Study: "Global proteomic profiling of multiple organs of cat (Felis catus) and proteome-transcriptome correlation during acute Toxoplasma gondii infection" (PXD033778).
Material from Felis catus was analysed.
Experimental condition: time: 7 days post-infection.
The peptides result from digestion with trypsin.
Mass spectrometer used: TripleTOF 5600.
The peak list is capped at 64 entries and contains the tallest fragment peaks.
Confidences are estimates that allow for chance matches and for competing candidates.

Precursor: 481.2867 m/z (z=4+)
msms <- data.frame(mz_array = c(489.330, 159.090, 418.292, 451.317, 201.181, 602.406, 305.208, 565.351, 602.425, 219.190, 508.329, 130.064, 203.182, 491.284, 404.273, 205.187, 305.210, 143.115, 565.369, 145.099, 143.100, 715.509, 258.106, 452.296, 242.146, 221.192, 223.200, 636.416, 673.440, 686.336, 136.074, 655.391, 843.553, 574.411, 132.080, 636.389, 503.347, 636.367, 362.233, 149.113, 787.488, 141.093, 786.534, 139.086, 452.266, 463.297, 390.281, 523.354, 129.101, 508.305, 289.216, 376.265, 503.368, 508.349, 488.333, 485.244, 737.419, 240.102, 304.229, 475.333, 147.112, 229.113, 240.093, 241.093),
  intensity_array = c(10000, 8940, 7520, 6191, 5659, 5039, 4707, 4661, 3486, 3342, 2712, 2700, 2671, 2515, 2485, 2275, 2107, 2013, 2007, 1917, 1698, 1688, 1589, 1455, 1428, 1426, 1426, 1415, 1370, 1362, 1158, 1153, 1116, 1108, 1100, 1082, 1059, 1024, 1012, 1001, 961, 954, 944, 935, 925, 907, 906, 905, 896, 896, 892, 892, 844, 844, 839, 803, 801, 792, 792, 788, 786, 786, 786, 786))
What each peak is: b(2) = 489.330 | W immonium = 159.090 | b(1) = 418.292 | y(1) = 451.317 | b(3) = 602.425 | tag ion = 305.210 | y(3) = 565.369 | b(4) = 715.509 | b(5) = 843.553 | y(4) = 636.389 | y(2) = 508.349
ID: (itraq8)-LALLQEQWAGGK(itraq8)
Estimated confidence: 0.99
Alternative assignments: n/a
PTMs: an iTRAQ 8-plex tag on the N-terminus and an iTRAQ 8-plex tag on K12; Formula: C74[13C]14H144N22[15N]2O23; Theoretical neutral mass: 1921.1247 Da; Mass error: -3.6 ppm; Matched intensity: 35%; Cleavages seen: 9 of 11; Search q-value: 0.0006; Taxon: Felis catus; Observed mass: 1921.118 Da